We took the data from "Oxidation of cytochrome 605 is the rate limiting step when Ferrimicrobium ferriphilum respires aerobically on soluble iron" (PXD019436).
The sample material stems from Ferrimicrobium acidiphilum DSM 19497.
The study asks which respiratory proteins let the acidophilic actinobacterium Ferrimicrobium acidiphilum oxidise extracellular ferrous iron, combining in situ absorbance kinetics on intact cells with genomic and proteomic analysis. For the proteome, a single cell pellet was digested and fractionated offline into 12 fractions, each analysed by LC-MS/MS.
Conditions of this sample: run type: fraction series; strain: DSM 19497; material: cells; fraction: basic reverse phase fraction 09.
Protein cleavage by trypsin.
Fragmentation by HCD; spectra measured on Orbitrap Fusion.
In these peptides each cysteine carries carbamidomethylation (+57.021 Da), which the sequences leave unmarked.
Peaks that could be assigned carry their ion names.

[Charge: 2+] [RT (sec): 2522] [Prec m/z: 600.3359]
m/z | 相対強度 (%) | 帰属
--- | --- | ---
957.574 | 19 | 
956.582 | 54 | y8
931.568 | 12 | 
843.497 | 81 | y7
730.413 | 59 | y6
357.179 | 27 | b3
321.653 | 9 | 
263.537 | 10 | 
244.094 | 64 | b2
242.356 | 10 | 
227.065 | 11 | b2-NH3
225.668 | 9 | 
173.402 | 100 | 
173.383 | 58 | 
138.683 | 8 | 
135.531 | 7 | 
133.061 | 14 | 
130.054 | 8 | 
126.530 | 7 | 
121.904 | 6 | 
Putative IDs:
- DQLLEQ[Deamidated]LLAR (75%)